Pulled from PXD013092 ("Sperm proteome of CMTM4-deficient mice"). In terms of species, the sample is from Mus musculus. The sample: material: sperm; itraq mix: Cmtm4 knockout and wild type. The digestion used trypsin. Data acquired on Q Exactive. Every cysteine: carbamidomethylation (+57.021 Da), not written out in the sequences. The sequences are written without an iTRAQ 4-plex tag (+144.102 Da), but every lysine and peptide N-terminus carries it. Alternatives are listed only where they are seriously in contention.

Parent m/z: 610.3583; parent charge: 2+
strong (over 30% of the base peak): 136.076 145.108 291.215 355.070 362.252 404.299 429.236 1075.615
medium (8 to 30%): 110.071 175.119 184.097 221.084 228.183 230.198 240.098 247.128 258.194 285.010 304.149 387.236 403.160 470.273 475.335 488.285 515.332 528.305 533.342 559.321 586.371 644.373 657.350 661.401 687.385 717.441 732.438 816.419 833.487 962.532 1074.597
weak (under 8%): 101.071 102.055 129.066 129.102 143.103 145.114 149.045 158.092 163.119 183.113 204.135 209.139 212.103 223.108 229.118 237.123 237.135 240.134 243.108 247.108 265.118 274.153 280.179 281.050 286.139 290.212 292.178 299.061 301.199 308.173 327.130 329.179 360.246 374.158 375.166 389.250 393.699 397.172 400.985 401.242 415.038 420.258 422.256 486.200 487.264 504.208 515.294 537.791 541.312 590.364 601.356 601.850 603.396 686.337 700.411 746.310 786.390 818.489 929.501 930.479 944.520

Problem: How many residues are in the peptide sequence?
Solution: Peptide length = 8 residues.

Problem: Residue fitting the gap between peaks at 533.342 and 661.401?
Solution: The difference is 128.059, which corresponds to glutamine (Q), residue mass 128.059.

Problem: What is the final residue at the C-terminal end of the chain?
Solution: Lysine, K.

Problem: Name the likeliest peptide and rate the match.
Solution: LETAQELK
Confidence: 0.99
Runners-up: none

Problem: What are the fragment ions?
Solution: 101.071 = Imm-Q | 102.055 = Imm-E | 145.108 = whole tag | 230.198 = a1 | 258.194 = b1 | 291.215 = y1 | 387.236 = b2 | 404.299 = y2 | 470.273 = b3-H2O | 488.285 = b3 | 515.332 = y3-H2O | 533.342 = y3 | 541.312 = b4-H2O | 559.321 = b4 | 601.356 = precursor-H2O++ | 601.850 = precursor-NH3++ | 644.373 = y4-NH3 | 661.401 = y4 | 687.385 = b5 | 732.438 = y5 | 816.419 = b6 | 833.487 = y6 | 929.501 = b7 | 944.520 = y7-H2O | 962.532 = y7

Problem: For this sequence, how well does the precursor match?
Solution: The error is -3.5 ppm, given a calculated m/z of 610.3604.

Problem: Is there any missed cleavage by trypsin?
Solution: Count: 0.

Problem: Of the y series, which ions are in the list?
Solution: y1, y2, y3, y4, y5, y6 and y7.